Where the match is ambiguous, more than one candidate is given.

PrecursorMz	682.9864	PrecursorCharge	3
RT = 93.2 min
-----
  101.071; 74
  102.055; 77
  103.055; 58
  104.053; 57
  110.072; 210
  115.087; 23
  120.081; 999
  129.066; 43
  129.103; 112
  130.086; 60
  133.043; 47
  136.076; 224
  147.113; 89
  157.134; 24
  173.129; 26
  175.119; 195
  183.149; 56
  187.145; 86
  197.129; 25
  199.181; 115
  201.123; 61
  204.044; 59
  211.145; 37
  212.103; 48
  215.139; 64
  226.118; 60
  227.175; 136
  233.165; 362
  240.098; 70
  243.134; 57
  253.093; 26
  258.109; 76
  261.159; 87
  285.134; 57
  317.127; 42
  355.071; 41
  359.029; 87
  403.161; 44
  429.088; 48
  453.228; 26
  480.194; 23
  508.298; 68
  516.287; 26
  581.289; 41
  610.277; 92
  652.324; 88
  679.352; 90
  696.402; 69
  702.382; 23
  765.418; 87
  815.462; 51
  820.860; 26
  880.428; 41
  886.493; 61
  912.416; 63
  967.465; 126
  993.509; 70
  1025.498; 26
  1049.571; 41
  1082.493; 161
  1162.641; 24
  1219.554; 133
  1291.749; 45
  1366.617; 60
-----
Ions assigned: 175.119 [y1 +R]; 453.228 [y3 +FM]; 581.289 [y4 +Q]; 652.324 [y5 +A]; 765.418 [y6 +L]; 880.428 [y7 +D]; 967.465 [y8 +S]; 1082.493 [y9 +D]; 1219.554 [y10 +H]; 610.277 [y10^2+]; 1366.617 [y11 +F]; 261.159 [b2 +FL]; 820.860 [y13-NH3^2+]; 233.165 [a2]; 215.139 [int(LE-CO)]; 240.098 [int(EQ-H2O)]; 243.134 [int(LE)]; 253.093 [int(HD)]; 258.109 [int(EQ)]; 285.134 [int(FH)]; 101.071 [imm(Q)]; 102.055 [imm(E)]; 104.053 [imm(M)]; 110.072 [imm(H)]; 120.081 [imm(F)]; 136.076 [imm(Y)]
Suggested sequence: FLEQYFHDSDLAQFMR (99%)
PTMs: none | Molecular formula: C94H131N23O27S | Matched intensity: 63% | Bond coverage: 11 of 15 | Protein: Tripeptidyl-peptidase 1 (TPP1, O14773) | Residues: 230-245 | Neutral mass: 2045.937 Da

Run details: organism=Homo sapiens. The fragments were produced by HCD.